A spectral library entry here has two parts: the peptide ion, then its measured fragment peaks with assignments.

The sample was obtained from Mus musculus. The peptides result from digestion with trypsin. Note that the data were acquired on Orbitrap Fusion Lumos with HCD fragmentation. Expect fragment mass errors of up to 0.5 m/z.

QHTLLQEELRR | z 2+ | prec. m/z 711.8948
129.1,0.093;
130.0,0.025;
157.0,0.010;
175.2,0.118 y1;
220.1,0.022;
228.3,0.017;
248.1,0.018;
249.1,0.044 b2-NH3;
266.1,0.042 b2;
272.2,0.017;
349.2,0.014;
350.3,0.025 b3-NH3;
367.2,0.016;
441.2,0.012;
444.3,0.042 y3;
445.3,0.017 y3 M+1;
462.5,0.015;
463.3,0.012;
469.2,0.022;
529.0,0.015;
556.3,0.017;
557.4,0.019;
576.0,0.017;
579.5,0.017;
593.3,0.016;
648.1,0.035 y10(2+);
673.4,0.049;
678.9,0.102;
681.1,0.040;
694.6,0.180;
695.4,0.056;
703.2,1.000 precursor-H2O(2+);
703.9,0.683;
705.3,0.020;
715.4,0.029;
813.5,0.024 y6-NH3;
830.8,0.012;
881.0,0.011;
904.1,0.019;
922.4,0.010;
943.7,0.014;
944.6,0.017;
953.0,0.051;
980.5,0.010;
1056.7,0.015;
1057.6,0.010;
1140.6,0.020;
1141.8,0.018;
1157.7,0.017;
1158.8,0.021;
1232.7,0.011;
1248.8,0.026 b10;
1249.7,0.033;
1266.7,0.012;
1267.7,0.020
Confidence: high

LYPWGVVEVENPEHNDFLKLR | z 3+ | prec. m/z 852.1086
120.2,0.033 Imm-F;
136.2,0.107 Imm-Y;
147.1,0.025;
175.1,0.052 y1;
215.2,0.061;
233.2,0.056;
243.1,0.087;
249.1,0.137 a2;
256.1,0.069;
284.2,0.126;
341.2,0.042;
355.2,0.054;
376.2,0.039;
412.3,0.031;
414.2,0.025;
439.2,0.036;
440.3,0.092;
521.8,0.049 y8(2+);
536.4,0.242;
537.3,0.047;
539.3,0.032;
586.4,0.066 y9(2+);
593.1,0.035;
604.4,0.045;
634.9,0.041;
674.7,0.057;
675.3,0.057;
692.1,0.057;
696.0,0.457;
723.9,0.036;
731.6,0.143;
760.4,1.000 y19(3+);
761.5,0.052;
762.7,0.031;
771.6,0.036;
806.0,0.040 y13(2+);
814.6,0.046 y20(3+);
845.6,0.032;
870.5,0.087 y14(2+);
920.2,0.203 y15(2+);
921.2,0.083;
970.0,0.062;
974.7,0.053;
998.2,0.372 y17(2+);
999.1,0.170;
1020.7,0.106;
1071.6,0.196;
1072.6,0.105;
1081.1,0.084;
1091.3,0.157 y18(2+);
1094.3,0.096;
1103.3,0.088;
1130.6,0.094 y19-H2O(2+);
1138.2,0.079;
1139.8,0.362 y19(2+);
1140.8,0.202;
1159.9,0.086;
1268.8,0.028 y10;
1293.7,0.028;
1390.7,0.129;
1391.7,0.110;
1392.8,0.027;
1461.8,0.028;
1462.7,0.025
Confidence: high